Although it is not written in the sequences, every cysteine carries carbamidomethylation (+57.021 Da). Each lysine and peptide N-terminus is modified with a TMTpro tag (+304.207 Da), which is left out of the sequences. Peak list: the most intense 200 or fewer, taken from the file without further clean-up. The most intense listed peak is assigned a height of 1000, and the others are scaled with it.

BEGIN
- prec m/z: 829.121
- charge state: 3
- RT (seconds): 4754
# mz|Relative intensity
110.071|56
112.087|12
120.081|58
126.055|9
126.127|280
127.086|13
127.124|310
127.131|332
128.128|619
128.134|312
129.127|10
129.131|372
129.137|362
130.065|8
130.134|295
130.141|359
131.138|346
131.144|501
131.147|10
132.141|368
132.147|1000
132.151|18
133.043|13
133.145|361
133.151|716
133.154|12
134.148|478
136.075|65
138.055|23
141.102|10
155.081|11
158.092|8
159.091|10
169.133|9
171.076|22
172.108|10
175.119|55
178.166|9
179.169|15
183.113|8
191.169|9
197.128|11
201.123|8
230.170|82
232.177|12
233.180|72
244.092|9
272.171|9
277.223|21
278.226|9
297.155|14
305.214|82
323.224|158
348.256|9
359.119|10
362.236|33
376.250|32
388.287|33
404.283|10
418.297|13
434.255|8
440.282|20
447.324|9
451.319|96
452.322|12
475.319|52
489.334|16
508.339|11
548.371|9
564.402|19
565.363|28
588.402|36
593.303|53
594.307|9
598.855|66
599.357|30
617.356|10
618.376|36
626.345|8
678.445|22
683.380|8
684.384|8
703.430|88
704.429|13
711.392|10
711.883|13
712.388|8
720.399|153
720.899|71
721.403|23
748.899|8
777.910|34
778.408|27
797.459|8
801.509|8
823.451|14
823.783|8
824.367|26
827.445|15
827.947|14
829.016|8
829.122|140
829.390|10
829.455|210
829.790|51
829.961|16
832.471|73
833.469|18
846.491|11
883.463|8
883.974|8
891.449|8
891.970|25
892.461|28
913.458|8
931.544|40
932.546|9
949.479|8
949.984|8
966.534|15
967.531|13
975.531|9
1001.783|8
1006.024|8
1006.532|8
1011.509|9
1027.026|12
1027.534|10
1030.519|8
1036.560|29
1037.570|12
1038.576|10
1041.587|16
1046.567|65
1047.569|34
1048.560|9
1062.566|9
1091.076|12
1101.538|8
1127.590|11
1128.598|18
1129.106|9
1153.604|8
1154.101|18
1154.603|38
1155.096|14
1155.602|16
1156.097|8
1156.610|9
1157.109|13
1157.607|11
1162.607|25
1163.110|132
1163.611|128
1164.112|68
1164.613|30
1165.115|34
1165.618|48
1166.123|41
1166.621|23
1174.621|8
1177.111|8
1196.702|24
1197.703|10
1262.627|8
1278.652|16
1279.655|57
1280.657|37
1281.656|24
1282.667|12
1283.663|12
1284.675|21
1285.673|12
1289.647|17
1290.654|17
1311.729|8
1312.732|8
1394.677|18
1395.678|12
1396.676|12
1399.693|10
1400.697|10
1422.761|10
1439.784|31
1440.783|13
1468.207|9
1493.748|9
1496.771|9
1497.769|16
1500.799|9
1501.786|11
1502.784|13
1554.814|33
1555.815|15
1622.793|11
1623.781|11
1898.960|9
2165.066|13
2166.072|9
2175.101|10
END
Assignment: GLIDEVN(+0.98)QDFTNRINK - very strong, 99%
Modified residues: deamidation on N7
Formula: C96[13C]14H179N25[15N]4O35
Monoisotopic mass: 2484.3469 Da
Matched intensity: 78%
Backbone bonds with an ion: 12 of 15
Protein: Fibrinogen alpha chain (FGA, P02671)
Residues whose order the peaks leave open: F10-R13
Fragment annotation: 112.087 imm R-NH3; 120.081 imm F; 126.127 reporter ion; 127.124 reporter ion; 127.131 reporter ion; 128.128 reporter ion; 128.134 reporter ion; 129.127 reporter ion; 129.131 reporter ion; 129.137 reporter ion; 130.134 reporter ion; 130.141 reporter ion; 131.138 reporter ion; 131.144 reporter ion; 131.147 reporter ion; 132.141 reporter ion; 132.147 reporter ion; 132.151 reporter ion; 133.145 reporter ion; 133.151 reporter ion; 133.154 reporter ion; 134.148 reporter ion; 305.214 whole tag; 359.119 int N(+0.98)QD; 362.236 b_1+; 447.324 a_2+; 451.319 y_1+; 452.322 y_1+ isotope; 475.319 b_2+; 565.363 y_2+; 588.402 b_3+; 598.855 y_7++; 599.357 y_7++ isotope; 678.445 y_3+; 703.430 b_4+; 704.429 b_4+ isotope; 711.392 y_9-H2O++; 711.883 y_9-NH3++; 712.388 y_9-NH3++ isotope; 720.399 y_9++; 720.899 y_9++ isotope; 721.403 y_9++ 2nd isotope; 777.910 y_10++; 778.408 y_10++ isotope; 823.451 prec-NH3+++; 823.783 prec-NH3+++ isotope; 827.445 y_11++; 827.947 y_11++ isotope; 829.122 prec+++; 829.455 prec+++ isotope; 829.790 prec+++ 2nd isotope; 832.471 b_5+; 833.469 b_5+ isotope; 891.970 y_12++; 931.544 b_6+; 932.546 b_6+ isotope; 949.479 y_13++; 949.984 y_13++ isotope; 1006.024 y_14++; 1006.532 y_14++ isotope; 1046.567 b_7+; 1047.569 b_7+ isotope; 1062.566 y_15++; 1174.621 b_8+; 1196.702 y_7+; 1197.703 y_7+ isotope; 1289.647 b_9+; 1290.654 b_9+ isotope; 1311.729 y_8+; 1312.732 y_8+ isotope; 1422.761 y_9-NH3+; 1439.784 y_9+; 1440.783 y_9+ isotope; 1554.814 y_10+; 1555.815 y_10+ isotope

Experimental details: Species: Homo sapiens. The sample was digested using trypsin. Measured on Orbitrap Exploris 480 (HCD).